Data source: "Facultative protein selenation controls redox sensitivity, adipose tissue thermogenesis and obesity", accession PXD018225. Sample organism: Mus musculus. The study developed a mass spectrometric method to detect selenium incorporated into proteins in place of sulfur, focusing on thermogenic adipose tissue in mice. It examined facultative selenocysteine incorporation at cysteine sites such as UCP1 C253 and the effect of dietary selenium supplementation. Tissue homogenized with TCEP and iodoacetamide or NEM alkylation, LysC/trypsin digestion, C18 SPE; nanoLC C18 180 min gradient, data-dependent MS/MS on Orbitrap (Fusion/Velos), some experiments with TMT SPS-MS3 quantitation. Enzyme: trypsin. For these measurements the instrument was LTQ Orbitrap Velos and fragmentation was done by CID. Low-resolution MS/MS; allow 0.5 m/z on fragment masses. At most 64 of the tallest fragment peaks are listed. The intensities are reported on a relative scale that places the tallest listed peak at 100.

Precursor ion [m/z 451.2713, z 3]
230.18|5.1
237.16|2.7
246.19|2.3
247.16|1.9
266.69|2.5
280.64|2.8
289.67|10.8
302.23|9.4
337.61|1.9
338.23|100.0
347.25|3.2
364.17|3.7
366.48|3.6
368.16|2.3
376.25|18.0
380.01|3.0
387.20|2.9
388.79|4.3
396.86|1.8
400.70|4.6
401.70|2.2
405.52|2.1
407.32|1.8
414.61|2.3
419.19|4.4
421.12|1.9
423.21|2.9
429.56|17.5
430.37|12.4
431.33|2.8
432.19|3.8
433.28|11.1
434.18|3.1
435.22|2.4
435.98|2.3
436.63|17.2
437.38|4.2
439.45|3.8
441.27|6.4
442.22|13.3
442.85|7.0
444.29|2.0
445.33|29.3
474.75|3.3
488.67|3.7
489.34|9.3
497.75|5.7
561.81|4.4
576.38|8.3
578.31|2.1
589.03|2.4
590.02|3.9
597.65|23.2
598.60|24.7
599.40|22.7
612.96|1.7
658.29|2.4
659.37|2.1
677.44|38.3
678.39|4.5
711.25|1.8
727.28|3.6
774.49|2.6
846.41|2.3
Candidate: [+229.1629]-SRSDTSLK[+229.1629] (prob. 0.99)
Formula: C51[13C]8H104N14[15N]2O19; Precursor mass error: +3.5 ppm; Cleavages seen: 4 of 7; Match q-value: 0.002; From protein: Fatty acid synthase (Fasn, P19096); Protein positions: 2199-2206; Protein's organism: Mus musculus; Order not shown by the fragments: S1-D4
Marked peaks: 338.23 is b4^2, 677.44 is y4, 376.25 is y1, 489.34 is y2, 576.38 is y3, 678.39 is y4 isotope